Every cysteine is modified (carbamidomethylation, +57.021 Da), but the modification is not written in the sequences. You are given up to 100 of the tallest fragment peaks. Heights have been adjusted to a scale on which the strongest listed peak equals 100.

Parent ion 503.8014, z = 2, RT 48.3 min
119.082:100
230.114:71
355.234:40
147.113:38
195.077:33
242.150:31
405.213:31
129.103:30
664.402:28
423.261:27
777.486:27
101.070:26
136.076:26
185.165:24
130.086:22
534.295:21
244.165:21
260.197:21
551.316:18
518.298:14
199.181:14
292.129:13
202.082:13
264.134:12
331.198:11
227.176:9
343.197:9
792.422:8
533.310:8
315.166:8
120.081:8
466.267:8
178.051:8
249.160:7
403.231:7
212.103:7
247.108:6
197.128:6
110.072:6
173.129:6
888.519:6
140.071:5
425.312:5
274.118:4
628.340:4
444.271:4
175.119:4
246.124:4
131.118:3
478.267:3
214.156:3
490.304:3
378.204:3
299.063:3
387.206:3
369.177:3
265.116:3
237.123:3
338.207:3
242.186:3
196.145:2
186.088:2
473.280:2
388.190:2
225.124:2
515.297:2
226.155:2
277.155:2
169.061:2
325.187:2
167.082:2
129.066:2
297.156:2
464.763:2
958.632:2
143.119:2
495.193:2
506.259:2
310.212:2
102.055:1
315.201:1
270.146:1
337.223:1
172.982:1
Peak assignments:
y1 +K: 147.113
y2 +L: 260.197
y3 +Y: 423.261
y4 +Q: 551.316
y5 +I: 664.402
y6 +L: 777.486
b2 +TQ: 230.114
b3 +L: 343.197
y1-H2O: 129.103
y1-NH3: 130.086
y2-H2O: 242.186
y4-H2O: 533.310
y4-NH3: 534.295
y7-NH3: 888.519
b2-H2O: 212.103
b3-H2O: 325.187
a3: 315.201
int(QLI): 355.234
int(IQY): 405.213
int(LIQY): 518.298
imm. Q: 101.070
imm. Y: 136.076
Best candidate: TQLIQYLK
P(correct): 0.99
Other possibilities: n/a
Monoisotopic mass: 1005.5859 Da
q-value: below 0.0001

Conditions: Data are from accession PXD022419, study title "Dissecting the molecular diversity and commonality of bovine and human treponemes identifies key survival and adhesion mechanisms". Conditions of this sample: material: cell pellet. enzyme=trypsin. Note that the instrument was Q Exactive.